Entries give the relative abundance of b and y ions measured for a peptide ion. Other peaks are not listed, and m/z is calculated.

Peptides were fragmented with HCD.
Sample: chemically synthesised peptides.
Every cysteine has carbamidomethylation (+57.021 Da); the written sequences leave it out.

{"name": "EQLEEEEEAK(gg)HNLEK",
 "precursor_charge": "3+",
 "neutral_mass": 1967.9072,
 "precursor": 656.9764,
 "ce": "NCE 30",
 "x": [147.113,258.108,276.155,371.193,389.239,477.262,503.282,541.783,606.304,640.341,670.826,735.347,790.845,799.868,856.410,882.479,911.908,953.516,1082.559,1211.601,1340.644],
 "I": [12.0,21.0,7.0,3.0,5.0,6.0,11.0,5.0,15.0,18.0,38.0,78.0,55.0,100.0,97.0,10.0,9.0,10.0,8.0,5.0,3.0],
 "ion": ["y1","b2","y2","b3","y3","y7^2","y4","y8^2","y9^2","y5","y10^2","y11^2","b12^2","y12^2","y13^2","y6","b14^2","y7","y8","y9","y10"]}

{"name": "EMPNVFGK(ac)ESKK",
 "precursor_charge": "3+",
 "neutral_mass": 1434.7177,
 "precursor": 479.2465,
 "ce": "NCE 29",
 "x": [147.113,261.090,275.208,359.708,362.240,433.243,482.777,491.282,539.798,588.325,653.845,661.388,718.409,865.478,964.546,1078.589],
 "I": [9.0,5.0,4.0,5.0,6.0,16.0,10.0,8.0,19.0,100.0,2.0,4.0,24.0,33.0,14.0,8.0],
 "ion": ["y1","b2","y2","y6^2","y3","y7^2","y8^2","y4","y9^2","y10^2","y11^2","y5","y6","y7","y8","y9"]}

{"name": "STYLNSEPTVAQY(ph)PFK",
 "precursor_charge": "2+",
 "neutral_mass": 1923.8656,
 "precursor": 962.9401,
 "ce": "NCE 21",
 "x": [147.113,352.150,391.234,465.234,565.768,579.277,630.289,634.264,666.309,730.826,762.322,787.369,795.352,833.359,868.900,932.428,1033.475,1092.521,1130.528,1163.558,1259.571,1346.603,1460.646,1534.646,1573.730],
 "I": [1.0,16.0,12.0,15.0,1.0,12.0,2.0,7.0,7.0,3.0,4.0,12.0,19.0,26.0,15.0,5.0,2.0,8.0,100.0,3.0,13.0,20.0,21.0,4.0,2.0],
 "ion": ["y1","b3","y3","b4","y9^2","b5","y10^2","y4","b6","y12^2","y5","y13^2","b7","y6","y14^2","y7","y8","b10","y9","b11","y10","y11","y12","b13","y13"]}

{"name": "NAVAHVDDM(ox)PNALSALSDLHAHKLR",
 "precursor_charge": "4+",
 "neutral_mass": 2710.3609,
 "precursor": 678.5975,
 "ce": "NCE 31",
 "x": [175.119,186.087,285.156,288.203,356.193,381.230,411.691,416.298,437.772,485.208,493.252,495.286,533.735,538.802,553.357,581.660,590.756,592.320,595.344,624.394,626.275,630.862,674.378,707.347,730.920,761.453,766.439,786.066,809.745,822.374,823.460,842.768,871.987,874.537,969.409,989.564,1060.531,1076.596,1189.680,1251.542,1260.717,1347.749],
 "I": [8.8,14.3,12.1,4.4,1.1,5.5,3.3,5.5,13.2,5.5,5.5,3.3,2.2,13.2,9.9,15.4,9.9,5.5,18.7,14.3,28.6,24.2,100.0,3.3,38.5,12.1,26.4,2.2,2.2,15.4,6.6,3.3,14.3,5.5,28.6,3.3,1.1,8.8,2.2,2.2,1.1,2.2],
 "ion": ["y1","b2","b3","y2","b4","y6^2","b8^2","y3","y7^2","b9^2","b5","y8^2","b10^2","y9^2","y4","y16^3","b11^2","b6","y10^2","y5","b12^2","y11^2","y12^2","b7","y13^2","y6","y14^2","y21^3","y22^3","b8","y15^2","y23^3","y16^2","y7","b9","y8","y19^2","y9","y10","b12","y11","y12"]}

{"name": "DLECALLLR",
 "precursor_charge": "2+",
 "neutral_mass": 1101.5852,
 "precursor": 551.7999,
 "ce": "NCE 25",
 "x": [175.119,229.118,288.203,358.161,373.223,401.287,437.744,494.286,514.371,518.192,585.408,589.229,702.313,745.439,815.397,874.482],
 "I": [19.5,78.2,33.3,27.6,8.0,50.6,28.7,4.6,37.9,6.9,52.9,9.2,9.2,100.0,4.6,82.8],
 "ion": ["y1","b2","y2","b3","y6^2","y3","y7^2","y8^2","y4","b4","y5","b5","b6","y6","b7","y7"]}

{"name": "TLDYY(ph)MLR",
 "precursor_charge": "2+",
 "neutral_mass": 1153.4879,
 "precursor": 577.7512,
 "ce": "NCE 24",
 "x": [175.119,215.139,288.203,330.166,413.172,419.243,470.685,527.227,662.273,825.336,940.363,1053.448],
 "I": [5.0,30.0,2.0,11.0,2.0,2.0,10.0,8.0,11.0,18.0,100.0,2.0],
 "ion": ["y1","b2","y2","b3","y5^2","y3","y6^2","y7^2","y4","y5","y6","y7"]}